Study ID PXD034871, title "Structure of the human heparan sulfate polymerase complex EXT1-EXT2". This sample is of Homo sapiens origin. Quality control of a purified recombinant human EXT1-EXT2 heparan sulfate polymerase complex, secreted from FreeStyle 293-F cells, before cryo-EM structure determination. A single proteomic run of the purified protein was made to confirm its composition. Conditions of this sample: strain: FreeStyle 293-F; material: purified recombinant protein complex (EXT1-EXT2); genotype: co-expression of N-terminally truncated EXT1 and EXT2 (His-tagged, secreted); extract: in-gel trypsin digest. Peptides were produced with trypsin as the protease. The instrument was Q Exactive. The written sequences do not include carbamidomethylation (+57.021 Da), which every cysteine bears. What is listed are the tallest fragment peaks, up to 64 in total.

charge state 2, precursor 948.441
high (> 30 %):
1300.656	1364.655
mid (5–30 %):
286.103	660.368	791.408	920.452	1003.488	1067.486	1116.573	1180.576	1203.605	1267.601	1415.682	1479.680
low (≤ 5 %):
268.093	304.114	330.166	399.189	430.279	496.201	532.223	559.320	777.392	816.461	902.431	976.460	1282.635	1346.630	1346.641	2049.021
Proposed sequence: DSTLDPSLM[Oxidation]EMTEAALR
Estimated confidence: secure
Chemical formula: C77H130N20O31S2 | Matched intensity: 94% | Backbone bonds with an ion: 11 of 16 | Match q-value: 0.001 | From protein: Alkaline phosphatase, placental type (ALPP, P05187) | Species: Homo sapiens | Precursor neutral mass: 1894.867 Da | Stretches of unproven order: D1-T3, A14-R17
Peak annotations:
- 286.103: b3-H2O
- 304.114: b3
- 330.166: int(TLD)
- 399.189: b4-H2O
- 430.279: y4
- 532.223: b5
- 559.320: y5
- 660.368: y6
- 791.408: y7
- 920.452: y8
- 1003.488: y9-CH4SO
- 1067.486: y9
- 1116.573: y10-CH4SO
- 1180.576: y10
- 1203.605: y11-CH4SO
- 1267.601: y11
- 1300.656: y12-CH4SO
- 1346.641: y12-H2O
- 1364.655: y12
- 1415.682: y13-CH4SO
- 1479.680: y13